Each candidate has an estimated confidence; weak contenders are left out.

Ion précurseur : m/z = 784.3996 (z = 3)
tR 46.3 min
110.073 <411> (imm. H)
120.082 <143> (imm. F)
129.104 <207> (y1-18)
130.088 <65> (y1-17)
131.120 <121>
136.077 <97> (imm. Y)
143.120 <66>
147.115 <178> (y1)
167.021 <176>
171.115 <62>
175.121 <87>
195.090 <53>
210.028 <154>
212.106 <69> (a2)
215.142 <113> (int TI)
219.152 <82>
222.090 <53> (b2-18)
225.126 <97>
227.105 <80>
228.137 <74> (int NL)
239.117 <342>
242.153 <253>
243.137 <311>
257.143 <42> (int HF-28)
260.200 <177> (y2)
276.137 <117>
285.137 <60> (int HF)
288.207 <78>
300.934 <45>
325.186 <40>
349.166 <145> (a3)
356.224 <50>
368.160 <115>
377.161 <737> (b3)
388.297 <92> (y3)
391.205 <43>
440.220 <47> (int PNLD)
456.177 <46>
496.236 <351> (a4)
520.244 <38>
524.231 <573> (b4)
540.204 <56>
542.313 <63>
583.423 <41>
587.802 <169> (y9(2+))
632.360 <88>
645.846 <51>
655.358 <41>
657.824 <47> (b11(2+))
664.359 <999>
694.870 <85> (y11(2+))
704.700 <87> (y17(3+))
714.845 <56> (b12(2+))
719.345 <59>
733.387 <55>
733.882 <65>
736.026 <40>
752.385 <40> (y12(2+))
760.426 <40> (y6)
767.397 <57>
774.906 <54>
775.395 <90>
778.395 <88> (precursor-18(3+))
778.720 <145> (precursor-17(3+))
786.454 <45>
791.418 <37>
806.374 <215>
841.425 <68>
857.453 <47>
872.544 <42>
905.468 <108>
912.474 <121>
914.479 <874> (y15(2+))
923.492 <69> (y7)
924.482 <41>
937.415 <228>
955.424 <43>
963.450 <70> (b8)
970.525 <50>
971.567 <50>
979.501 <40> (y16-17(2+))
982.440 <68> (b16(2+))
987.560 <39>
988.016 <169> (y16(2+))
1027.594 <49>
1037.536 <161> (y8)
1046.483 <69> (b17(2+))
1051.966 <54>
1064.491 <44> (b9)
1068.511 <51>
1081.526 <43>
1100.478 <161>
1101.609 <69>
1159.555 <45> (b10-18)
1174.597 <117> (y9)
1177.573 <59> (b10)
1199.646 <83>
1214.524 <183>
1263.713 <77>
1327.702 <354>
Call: [Gln->pyro-Glu]-QQHFPNLDTIHNYEQDKLK - 99%
Molecular formula: C105H155N29O33
Calculated mass: 2350.1342 Da
Mass error: +18.2 ppm
Cleavages seen: 13 of 18
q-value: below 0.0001
Stretches of unproven order: Q1-Q2, P5-L7, E14-D16
Probable second peptide in the scan: IEINYMSNDDLSR [z=2] - y1 175.121, b2 243.137, b3 356.224, y7 806.374, y8 937.415, y9 1100.478, y10 1214.524

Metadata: Recorded for this sample: material: bacterial cells; medium: meat simulation medium; time: exponential growth phase. The proteins had been digested by trypsin. The spectra come from Q Exactive HF-X, and fragmentation was by HCD.